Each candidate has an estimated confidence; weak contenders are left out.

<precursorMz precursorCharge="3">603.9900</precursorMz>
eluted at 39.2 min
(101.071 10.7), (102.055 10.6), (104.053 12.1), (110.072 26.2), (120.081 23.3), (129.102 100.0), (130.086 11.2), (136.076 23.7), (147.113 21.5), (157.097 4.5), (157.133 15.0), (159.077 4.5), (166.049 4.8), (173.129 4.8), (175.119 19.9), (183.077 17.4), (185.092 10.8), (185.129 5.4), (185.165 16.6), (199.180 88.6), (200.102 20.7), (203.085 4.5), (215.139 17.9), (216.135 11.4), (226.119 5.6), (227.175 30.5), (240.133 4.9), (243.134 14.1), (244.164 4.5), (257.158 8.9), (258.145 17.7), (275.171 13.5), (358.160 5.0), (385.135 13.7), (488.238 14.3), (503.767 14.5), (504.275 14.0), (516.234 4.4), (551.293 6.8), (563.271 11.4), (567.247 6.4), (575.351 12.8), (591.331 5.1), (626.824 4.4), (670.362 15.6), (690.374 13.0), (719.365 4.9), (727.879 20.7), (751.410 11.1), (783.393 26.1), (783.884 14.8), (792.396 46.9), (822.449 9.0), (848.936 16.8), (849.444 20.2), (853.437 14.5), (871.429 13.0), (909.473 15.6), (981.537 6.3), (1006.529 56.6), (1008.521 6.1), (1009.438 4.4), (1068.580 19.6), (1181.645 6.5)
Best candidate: LLEDSALSKYDATKQK
Confidence in the match: 0.99
Elemental formula: C79H132N20O28
Calculated mass: 1808.9520 Da
Mass error: -2.1 ppm
Intensity explained: 63%
Protein: SWI/SNF-related matrix-associated actin-dependent regulator of chromatin subfamily D member 1 (SMARCD1, Q96GM5)
Protein's organism: Homo sapiens
Order not shown by the fragments: S5-A6, A12-K14
Interpreted peaks:
- y1-H2O, 129.10
- a2, 199.18
- y14^2, 792.40
- b2, 227.18
- y14-H2O^2, 783.39
- Imm-Y, 136.08
- y1, 147.11
- y13^2, 727.88
- y15^2+i, 849.44
- y9, 1068.58
- LE-CO internal, 215.14
- y2-NH3, 258.15
- y15^2, 848.94
- y12^2, 670.36
- AL-CO internal, 157.13
- y14-NH3^2, 783.88
- y7, 853.44
- LE internal, 243.13
- y2, 275.17
- y6, 690.37
- y5, 575.35
- SK internal, 216.14
- y1-NH3, 130.09
- Imm-Q, 101.07
- Imm-E, 102.06
- y2-H2O, 257.16
- y10, 1181.65
- y8, 981.54
- AL internal, 185.13
- y10^2, 591.33
- LED internal, 358.16
- y13-NH3^2, 719.37
- SA internal, 159.08

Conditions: Organism(s): Homo sapiens. The sample was digested using trypsin. Fragmented by HCD.